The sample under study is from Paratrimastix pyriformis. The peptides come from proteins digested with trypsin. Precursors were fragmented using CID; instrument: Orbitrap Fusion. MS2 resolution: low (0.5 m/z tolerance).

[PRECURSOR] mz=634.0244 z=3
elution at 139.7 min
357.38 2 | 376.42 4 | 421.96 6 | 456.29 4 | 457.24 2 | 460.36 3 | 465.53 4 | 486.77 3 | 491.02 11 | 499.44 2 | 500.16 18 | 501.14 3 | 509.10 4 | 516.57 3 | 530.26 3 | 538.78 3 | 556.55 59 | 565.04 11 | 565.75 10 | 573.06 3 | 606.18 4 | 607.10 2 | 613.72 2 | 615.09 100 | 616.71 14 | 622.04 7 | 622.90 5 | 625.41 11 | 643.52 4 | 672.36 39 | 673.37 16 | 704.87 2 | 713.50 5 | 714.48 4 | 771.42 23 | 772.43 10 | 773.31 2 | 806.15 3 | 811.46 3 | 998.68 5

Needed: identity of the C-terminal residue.
Arginine, i.e. R.

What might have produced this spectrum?
* [TMT6plex]-SLALVESSLVGDPLDR [0.99]

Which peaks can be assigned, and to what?
672.36 y6
771.42 y7
713.50 b5
565.75 b9(2+)
615.09 b10(2+)
643.52 b11(2+)
806.15 b14(2+)
556.55 b9-18(2+)
673.37 y6 M+1
772.43 y7 M+1

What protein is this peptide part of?
Ion-transporting P-type ATPase (PAPYR_4941, A0ABQ8UL26), residues 547 to 562.

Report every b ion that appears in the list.
b5, b9, b10, b11 and b14.